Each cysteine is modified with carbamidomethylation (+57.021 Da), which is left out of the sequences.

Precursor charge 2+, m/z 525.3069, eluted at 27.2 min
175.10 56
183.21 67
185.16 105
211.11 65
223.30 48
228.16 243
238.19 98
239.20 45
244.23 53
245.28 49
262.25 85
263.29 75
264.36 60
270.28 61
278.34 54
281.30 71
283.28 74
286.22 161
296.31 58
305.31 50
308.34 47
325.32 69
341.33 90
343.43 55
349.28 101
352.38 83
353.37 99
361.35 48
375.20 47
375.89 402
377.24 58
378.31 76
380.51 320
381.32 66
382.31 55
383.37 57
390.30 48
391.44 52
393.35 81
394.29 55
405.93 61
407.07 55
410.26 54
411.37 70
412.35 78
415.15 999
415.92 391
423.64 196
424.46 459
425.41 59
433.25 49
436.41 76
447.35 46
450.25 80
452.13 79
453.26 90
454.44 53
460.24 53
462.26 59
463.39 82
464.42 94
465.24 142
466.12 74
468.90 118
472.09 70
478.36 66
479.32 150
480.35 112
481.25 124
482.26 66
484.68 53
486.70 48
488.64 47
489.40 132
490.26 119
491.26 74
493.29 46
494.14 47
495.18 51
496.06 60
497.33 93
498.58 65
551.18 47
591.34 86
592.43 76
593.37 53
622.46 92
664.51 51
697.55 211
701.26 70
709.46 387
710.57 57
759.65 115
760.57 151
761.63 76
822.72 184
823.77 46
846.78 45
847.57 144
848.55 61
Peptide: INISNNLQK[Label:13C(6)], probability 70%
Observed mass: 1048.599 Da
Peak identities:
ion	m/z
b2-17	211.11
b2	228.16
y2	281.30
b3	341.33
b4-18	410.26
b4-17	411.37
y8(2+)	468.90
y5	622.46
y6	709.46
y6 M+1	710.57
y7	822.72
y7 M+1	823.77

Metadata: Origin (species): Saccharomyces cerevisiae. Conditions of this sample: material: cells; medium: synthetic complete medium (SILAC light/heavy); time: early logarithmic phase. Digestion was done with trypsin. Which instrument and fragmentation? LTQ Orbitrap Velos and CID. Fragment masses are of low resolution, good to about 0.5 m/z.